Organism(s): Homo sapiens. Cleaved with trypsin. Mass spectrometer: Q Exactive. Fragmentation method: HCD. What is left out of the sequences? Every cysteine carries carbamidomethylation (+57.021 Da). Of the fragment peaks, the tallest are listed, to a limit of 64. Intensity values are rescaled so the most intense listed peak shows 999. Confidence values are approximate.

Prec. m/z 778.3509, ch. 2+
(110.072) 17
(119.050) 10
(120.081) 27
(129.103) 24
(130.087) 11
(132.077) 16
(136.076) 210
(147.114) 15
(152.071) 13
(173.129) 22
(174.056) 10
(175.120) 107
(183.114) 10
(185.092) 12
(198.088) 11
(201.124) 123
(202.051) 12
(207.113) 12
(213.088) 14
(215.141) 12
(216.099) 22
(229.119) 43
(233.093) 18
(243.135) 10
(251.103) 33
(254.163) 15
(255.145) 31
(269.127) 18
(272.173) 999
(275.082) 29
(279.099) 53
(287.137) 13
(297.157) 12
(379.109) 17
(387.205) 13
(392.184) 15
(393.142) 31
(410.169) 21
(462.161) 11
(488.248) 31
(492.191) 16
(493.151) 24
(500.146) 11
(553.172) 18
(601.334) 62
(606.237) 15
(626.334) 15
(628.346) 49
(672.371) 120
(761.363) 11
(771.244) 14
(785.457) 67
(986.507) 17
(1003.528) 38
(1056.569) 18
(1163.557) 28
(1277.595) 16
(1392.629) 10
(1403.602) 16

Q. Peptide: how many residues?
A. A total of 12 residues.

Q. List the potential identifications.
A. YDNCW[Dioxidation]LALTDPR
Match probability: 90%

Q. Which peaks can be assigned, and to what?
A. 272.173 [y2], 136.076 [imm(Y)], 672.371 [y6], 175.120 [y1], 785.457 [y7], 601.334 [y5], 279.099 [b2], 1003.528 [y8], 251.103 [a2], 488.248 [y4], 393.142 [b3], 255.145 [y2-NH3], 275.082 [int(NC)], 1163.557 [y9], 493.151 [int(NCW[Dioxidation])], 553.172 [b4], 986.507 [y8-NH3], 379.109 [int(CW[Dioxidation])], 492.191 [int(CW[Dioxidation]L)], 1277.595 [y10], 606.237 [int(NCW[Dioxidation]L)], 254.163 [y2-H2O], 213.088 [int(DP)], 771.244 [b5], 387.205 [y3], 185.092 [int(DP-CO)], 215.141 [int(LT)], 1392.629 [y11]